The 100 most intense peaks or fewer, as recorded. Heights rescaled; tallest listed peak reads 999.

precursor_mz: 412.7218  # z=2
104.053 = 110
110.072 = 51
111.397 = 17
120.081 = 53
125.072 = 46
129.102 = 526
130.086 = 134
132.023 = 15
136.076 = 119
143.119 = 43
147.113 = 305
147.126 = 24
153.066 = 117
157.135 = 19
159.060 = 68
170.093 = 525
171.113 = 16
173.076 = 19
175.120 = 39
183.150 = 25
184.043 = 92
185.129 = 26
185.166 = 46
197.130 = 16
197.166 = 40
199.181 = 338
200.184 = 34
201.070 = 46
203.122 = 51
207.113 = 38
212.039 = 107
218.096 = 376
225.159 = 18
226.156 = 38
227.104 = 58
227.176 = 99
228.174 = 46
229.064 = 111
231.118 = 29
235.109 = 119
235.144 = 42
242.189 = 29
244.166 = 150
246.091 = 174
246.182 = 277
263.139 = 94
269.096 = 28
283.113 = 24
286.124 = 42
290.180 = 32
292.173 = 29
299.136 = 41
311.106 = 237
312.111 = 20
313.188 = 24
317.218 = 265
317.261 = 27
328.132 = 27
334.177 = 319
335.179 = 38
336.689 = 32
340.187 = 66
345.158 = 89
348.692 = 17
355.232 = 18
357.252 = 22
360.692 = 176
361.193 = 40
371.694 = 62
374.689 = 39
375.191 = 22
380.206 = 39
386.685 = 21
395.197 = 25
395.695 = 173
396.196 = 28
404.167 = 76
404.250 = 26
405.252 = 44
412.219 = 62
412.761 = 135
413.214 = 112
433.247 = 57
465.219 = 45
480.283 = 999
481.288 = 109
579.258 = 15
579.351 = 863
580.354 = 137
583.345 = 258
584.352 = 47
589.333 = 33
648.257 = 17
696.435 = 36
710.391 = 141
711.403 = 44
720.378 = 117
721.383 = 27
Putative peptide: NMVYAVK
How sure: 99%
PTMs: none
Formula: C37H61N9O10S
Monoisotopic mass: 823.4262 Da
Mass error: +3.4 ppm
Share of listed intensity explained: 56%
Backbone bonds with an ion: 6 of 6
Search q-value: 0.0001
Protein: Alpha-acetolactate decarboxylase (MMP0613, Q6LZL2)
Protein positions: 139-145
Residues whose order the peaks leave open: none
Annotated peaks: 480.28 = y4; 579.35 = y5; 129.10 = y1-H2O; 218.10 = a2; 334.18 = internal VYA; 147.11 = y1; 246.18 = y2; 317.22 = y3; 246.09 = b2; 710.39 = y6; 580.35 = y5 M+1; 130.09 = y1-NH3; 235.11 = internal YA; 136.08 = immonium Y; 229.06 = b2-NH3; 104.05 = immonium M; 481.29 = y4 M+1; 263.14 = internal VY; 345.16 = b3; 433.25 = internal VYAV; 203.12 = internal MV-CO; 465.22 = internal MVYA; 143.12 = internal AV-CO; 235.14 = internal VY-CO; 335.18 = internal VYA M+1; 207.11 = internal YA-CO; 290.18 = y5^2; 231.12 = internal MV; 328.13 = b3-NH3; 171.11 = internal AV; 579.26 = b5

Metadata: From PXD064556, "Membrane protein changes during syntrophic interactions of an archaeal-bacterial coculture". Organisms in this study: Nitratidesulfovibrio vulgaris str. Hildenborough and Methanococcus maripaludis S2. Experimental condition: treatment: monoculture; material: whole cells; medium: CCMA medium, anaerobic, 37 °C; time: stationary phase. Proteolysis: trypsin. Which instrument and fragmentation? Orbitrap Exploris 480 and HCD.